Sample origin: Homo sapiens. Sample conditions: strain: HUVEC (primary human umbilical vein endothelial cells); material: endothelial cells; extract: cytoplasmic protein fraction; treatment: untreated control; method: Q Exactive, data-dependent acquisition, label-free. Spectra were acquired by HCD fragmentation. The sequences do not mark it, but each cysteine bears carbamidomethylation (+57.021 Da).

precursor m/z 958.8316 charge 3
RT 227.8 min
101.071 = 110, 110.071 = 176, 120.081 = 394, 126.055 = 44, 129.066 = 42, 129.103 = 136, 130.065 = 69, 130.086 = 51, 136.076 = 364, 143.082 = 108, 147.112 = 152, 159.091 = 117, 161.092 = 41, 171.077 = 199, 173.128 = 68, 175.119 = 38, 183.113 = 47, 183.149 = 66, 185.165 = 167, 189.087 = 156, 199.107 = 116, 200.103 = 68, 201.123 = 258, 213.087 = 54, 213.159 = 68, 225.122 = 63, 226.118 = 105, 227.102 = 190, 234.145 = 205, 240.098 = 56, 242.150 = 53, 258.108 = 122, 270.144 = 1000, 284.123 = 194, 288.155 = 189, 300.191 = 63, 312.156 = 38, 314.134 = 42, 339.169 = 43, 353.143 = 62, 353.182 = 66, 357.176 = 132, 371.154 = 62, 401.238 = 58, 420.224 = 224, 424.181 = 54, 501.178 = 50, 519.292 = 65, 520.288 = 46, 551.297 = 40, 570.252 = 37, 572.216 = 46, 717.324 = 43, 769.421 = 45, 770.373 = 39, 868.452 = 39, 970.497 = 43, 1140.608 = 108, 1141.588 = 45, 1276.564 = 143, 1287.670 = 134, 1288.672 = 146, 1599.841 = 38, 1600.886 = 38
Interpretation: STVLSPEGSAQFAAQIFGLSNHLVWSK
Est. probability: 90%
Elemental formula: C131H200N34O39
Monoisotopic mass: 2873.4712 Da
Mass error: +0.6 ppm
Explained intensity: 73%
Cleavages seen: 12 of 26
From protein: Bifunctional phosphoribosylaminoimidazole carboxylase/phosphoribosylaminoimidazole succinocarboxamide synthetase (PAICS, P22234)
Protein positions: 375-401
Protein's organism: Homo sapiens
Neutral mass: 2873.473 Da
Ion assignments: 147.112 (y1), 234.145 (y2), 420.224 (y3), 519.292 (y4), 769.421 (y6), 970.497 (y8), 1140.608 (y10), 1287.670 (y11), 1599.841 (y14), 189.087 (b2), 288.155 (b3), 401.238 (b4), 129.103 (y1-H2O), 130.086 (y1-NH3), 171.077 (b2-H2O), 270.144 (b3-H2O), 161.092 (a2), 143.082 (int AA), 173.128 (int TV-CO), 183.113 (int TV-H2O), 185.165 (int VL-CO), 199.107 (int PE-CO), 200.103 (int AQ), 201.123 (int TV), 213.159 (int VL), 227.102 (int PE), 242.150 (int QI), 284.123 (int PEG), 300.191 (int VLS), 314.134 (int SPE), 371.154 (int SPEG), 570.252 (int PEGSAQ), 101.071 (Q immonium), 110.071 (H immonium), 120.081 (F immonium), 159.091 (W immonium), 1288.672 (y11 13C)